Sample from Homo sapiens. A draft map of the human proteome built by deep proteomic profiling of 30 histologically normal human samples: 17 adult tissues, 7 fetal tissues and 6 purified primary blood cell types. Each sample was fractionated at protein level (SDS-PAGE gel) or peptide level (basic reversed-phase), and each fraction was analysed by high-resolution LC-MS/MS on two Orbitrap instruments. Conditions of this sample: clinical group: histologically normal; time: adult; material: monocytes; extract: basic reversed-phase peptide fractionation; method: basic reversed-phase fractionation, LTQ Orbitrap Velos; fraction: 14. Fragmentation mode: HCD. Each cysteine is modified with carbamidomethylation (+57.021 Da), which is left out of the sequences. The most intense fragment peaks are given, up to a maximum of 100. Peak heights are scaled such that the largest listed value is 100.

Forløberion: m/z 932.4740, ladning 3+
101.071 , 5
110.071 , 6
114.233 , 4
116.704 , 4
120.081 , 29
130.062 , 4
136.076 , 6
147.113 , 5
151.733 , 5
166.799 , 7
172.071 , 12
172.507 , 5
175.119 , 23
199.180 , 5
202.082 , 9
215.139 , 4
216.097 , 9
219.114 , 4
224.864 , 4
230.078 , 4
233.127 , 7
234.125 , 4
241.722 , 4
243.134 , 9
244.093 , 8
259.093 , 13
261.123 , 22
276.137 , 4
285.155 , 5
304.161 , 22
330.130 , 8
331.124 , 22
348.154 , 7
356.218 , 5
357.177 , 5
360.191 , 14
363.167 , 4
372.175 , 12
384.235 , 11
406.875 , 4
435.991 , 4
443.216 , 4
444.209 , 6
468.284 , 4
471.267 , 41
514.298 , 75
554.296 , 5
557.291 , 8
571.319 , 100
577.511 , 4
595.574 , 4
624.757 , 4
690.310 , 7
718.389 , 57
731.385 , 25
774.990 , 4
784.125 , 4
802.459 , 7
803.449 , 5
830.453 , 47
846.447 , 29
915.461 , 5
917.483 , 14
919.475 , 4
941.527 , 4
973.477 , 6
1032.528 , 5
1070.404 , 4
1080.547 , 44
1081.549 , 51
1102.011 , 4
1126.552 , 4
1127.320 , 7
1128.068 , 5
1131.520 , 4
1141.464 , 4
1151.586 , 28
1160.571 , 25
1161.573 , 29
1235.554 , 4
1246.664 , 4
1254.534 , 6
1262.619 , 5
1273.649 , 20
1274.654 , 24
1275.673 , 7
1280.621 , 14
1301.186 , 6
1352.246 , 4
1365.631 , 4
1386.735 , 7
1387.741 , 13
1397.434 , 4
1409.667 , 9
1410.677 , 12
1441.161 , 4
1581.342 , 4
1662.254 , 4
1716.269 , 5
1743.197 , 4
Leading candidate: RNLSPYVSNELLEEAFSQFGPIER (0.99)
Chemical formula: C125H191N33O40
Calculated monoisotopic mass: 2794.3926 Da
Intensity explained: 80%
Backbone bonds with an ion: 17 of 23
Order taken from the database: R1-L3, P5-Y6, N9-E10, F16-S17, P21-I22
Peak labels: y1 (175.12), y2 (304.16), y4 (514.30), y5 (571.32), y6 (718.39), y7 (846.45), y9 (1080.55), y10 (1151.59), y11 (1280.62), y12 (1409.67), b3 (384.24), b4 (471.27), b6 (731.39), b7 (830.45), b8 (917.48), b10 (1160.57), b11 (1273.65), b12 (1386.74), y5-NH3 (554.30), y8-H2O (915.46), y11-H2O (1262.62), a7 (802.46), int. SN (202.08), int. EL-CO (215.14), int. SQ (216.10), int. AF (219.11), int. PY-CO (233.13), int. EL (243.13), int. NE (244.09), int. EE (259.09), int. PY (261.12), int. QF (276.14), int. EEA (330.13), int. SNE (331.12), int. SPY (348.15), int. ELL (356.22), int. NEL (357.18), int. PYV (360.19), int. FSQ (363.17), int. LEE (372.18), int. LEEA (443.22), int. SNEL (444.21), int. PYVSNE (690.31), immonium Q (101.07), immonium F (120.08), immonium Y (136.08), y9 13C (1081.55), b10 13C (1161.57), b11 13C (1274.65), y12 13C (1410.68)